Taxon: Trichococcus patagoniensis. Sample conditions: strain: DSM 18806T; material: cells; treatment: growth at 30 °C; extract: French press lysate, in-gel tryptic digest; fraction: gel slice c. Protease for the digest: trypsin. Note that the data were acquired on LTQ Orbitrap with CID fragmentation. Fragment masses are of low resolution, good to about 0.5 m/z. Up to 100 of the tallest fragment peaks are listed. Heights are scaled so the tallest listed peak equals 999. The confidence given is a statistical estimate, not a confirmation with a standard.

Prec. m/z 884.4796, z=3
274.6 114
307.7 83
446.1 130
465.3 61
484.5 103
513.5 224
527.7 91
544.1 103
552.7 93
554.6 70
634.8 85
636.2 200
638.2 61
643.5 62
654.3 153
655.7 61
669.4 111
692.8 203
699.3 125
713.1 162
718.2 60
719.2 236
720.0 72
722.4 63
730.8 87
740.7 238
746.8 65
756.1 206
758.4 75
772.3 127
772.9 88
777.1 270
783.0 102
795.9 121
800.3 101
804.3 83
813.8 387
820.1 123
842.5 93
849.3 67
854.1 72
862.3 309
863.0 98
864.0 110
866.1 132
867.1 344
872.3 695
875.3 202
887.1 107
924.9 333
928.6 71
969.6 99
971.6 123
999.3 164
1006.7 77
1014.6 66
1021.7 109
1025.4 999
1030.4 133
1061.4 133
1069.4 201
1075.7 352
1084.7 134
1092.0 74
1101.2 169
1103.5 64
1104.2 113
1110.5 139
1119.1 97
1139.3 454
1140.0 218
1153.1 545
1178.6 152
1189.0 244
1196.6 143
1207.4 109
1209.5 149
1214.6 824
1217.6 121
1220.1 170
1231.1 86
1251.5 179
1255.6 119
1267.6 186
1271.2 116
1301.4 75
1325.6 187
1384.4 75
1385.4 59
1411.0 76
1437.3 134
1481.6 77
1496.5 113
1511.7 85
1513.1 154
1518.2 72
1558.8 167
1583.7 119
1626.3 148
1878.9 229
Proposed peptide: LAETPSGM[Oxidation]LNAIGLQNPGVEVVVAQK
Conf.: confident
Monoisotopic mass: 2650.4000 Da; Error: +6.4 ppm; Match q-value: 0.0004; Protein match: Dihydroorotate dehydrogenase (pyrD, A0A2T5IL19); Protein positions: 60-85; Observed mass: 2650.417 Da
Explained peaks: 1025.4 [y10]; 1214.6 [b12]; 1153.1 [b23(2+)]; 1139.3 [y11]; 813.8 [b16(2+)]; 924.9 [y18(2+)]; 862.3 [b17(2+)]; 1189.0 [b24(2+)]; 719.2 [y14(2+)]; 513.5 [y10(2+)]; 692.8 [b14(2+)]; 636.2 [b13(2+)]; 1267.6 [y12]; 1196.6 [b12-H2O]; 1030.4 [b10]; 772.3 [y7]; 1104.2 [b22(2+)]; 544.1 [y5]; 1119.1 [y22(2+)]; 1384.4 [b14]; 928.6 [y9]; 643.5 [y6]; 638.2 [b7-H2O]; 1385.4 [b14 M+1]